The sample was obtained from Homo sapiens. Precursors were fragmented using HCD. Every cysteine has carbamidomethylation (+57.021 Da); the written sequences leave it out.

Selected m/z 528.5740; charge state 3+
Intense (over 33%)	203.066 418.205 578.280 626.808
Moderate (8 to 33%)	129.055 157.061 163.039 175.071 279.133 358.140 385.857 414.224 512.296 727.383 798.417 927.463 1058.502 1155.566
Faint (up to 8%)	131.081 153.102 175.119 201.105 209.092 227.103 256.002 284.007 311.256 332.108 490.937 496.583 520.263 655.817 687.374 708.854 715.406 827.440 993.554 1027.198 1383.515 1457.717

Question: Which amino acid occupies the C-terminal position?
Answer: Arginine (R)

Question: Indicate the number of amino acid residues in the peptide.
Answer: 14 amino acid residues.

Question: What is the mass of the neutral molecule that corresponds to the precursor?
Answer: 1582.700 Da, from (m/z − 1.00728) × 3.

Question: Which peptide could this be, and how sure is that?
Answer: {"SDEPPMEASQSHLR": "very high, 99%"}

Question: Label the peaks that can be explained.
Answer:
175.12 → y1
512.30 → y4
727.38 → y6
798.42 → y7
927.46 → y8
1058.50 → y9
1155.57 → y10
578.28 → y10++
626.81 → y11++
418.21 → y11+++
203.07 → b2
332.11 → b3
175.07 → a2
209.09 → int EP-H2O
227.10 → int EP
358.14 → int PME